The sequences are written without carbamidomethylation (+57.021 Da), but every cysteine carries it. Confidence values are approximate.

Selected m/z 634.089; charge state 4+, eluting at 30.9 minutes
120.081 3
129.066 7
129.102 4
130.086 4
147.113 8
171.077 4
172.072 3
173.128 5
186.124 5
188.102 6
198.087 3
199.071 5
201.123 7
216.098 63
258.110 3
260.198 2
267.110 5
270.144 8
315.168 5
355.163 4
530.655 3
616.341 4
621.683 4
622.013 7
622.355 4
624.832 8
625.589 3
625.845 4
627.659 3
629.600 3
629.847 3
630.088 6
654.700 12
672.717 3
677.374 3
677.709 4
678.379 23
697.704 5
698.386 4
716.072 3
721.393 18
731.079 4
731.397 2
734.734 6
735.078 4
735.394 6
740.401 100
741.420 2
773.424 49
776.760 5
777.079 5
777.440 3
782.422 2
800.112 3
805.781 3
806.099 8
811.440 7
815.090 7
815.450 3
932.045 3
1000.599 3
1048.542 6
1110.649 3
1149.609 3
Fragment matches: 147.113 y1 | 260.198 y2 | 621.683 y16^3+ | 654.700 y17^3+ | 678.379 y18^3+ | 721.393 y19^3+ | 740.401 y20^3+ | 773.424 y21^3+ | 811.440 y22^3+ | 216.098 b2 | 315.168 b3 | 129.102 y1-H2O | 130.086 y1-NH3 | 198.087 b2-H2O | 199.071 b2-NH3 | 355.163 b4-NH3 | 188.102 a2 | 173.128 internal TV-CO | 201.123 internal TV | 258.110 internal GEA | 622.013 y16^3+ iso1
Call: TNVGEAVGSEPRTVSRRYLNSLK
Confidence in the match: 90%
Also possible: n/a
Theoretical neutral mass: 2532.3408 Da | Bonds covered: 9 of 22 | Measured neutral mass: 2532.327 Da | Order not shown by the fragments: G8-S21

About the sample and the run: The origin of the sample is Homo sapiens. Digested with trypsin. Fragmentation type: HCD.